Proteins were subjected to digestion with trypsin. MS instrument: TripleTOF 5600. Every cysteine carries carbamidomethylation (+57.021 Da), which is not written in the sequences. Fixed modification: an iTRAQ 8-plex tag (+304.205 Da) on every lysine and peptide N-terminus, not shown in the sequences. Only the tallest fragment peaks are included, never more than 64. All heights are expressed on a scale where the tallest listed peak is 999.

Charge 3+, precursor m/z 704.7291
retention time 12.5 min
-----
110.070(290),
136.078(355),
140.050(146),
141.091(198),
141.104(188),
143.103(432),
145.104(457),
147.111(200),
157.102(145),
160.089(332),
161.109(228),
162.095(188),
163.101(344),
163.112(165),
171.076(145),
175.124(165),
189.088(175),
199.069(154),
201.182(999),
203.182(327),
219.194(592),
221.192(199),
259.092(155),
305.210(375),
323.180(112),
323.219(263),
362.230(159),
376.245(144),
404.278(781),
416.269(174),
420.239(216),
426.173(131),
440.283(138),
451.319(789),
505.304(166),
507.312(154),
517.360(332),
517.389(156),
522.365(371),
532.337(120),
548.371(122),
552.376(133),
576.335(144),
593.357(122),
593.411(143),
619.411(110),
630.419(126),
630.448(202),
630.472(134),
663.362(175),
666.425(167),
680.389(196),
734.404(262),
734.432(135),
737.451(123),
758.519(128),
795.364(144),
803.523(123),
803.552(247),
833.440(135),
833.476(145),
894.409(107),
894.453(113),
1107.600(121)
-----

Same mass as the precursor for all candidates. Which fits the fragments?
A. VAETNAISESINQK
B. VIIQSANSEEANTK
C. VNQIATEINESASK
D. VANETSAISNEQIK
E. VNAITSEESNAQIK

B, that is, VIIQSANSEEANTK. For the b and y ions, the match counts are 2 for A, 7 for B, 2 for C, 2 for D and 2 for E.

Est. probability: 99%
Labelled peaks:
m/z 404.28: b1
m/z 451.32: y1
m/z 517.36: b2
m/z 552.38: y2
m/z 630.45: b3
m/z 737.45: y4
m/z 758.52: b4